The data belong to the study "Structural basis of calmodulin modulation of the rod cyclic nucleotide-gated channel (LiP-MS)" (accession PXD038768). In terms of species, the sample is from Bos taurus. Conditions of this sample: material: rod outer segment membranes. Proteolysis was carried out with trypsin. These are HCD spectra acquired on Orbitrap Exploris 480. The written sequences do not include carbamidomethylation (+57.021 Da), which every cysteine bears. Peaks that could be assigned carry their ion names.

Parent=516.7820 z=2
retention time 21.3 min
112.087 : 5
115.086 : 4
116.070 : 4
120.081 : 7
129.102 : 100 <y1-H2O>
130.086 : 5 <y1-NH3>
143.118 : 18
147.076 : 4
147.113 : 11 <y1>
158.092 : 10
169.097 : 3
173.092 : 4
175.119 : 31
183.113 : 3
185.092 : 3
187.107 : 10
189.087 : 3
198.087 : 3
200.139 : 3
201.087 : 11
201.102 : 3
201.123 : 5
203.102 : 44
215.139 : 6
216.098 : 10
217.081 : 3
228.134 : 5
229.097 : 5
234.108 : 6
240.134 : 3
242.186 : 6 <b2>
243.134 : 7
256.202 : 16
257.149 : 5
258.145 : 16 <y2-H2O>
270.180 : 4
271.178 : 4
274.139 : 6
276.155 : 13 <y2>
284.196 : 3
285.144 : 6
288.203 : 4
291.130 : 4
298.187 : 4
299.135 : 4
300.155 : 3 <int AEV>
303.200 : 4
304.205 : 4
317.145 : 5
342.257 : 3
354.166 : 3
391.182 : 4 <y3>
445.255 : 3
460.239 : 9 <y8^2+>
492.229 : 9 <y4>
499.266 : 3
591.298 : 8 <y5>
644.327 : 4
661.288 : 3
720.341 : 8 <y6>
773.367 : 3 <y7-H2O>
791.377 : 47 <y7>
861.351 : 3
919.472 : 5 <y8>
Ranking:
1. LKAEVTDEK (secure, 99%)
Elemental formula: C44H77N11O17 | Bonds covered: 8 of 8 | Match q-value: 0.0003 | Species: Bos taurus | Observed mass: 1031.549 Da | Order not fixed by the main ion series: none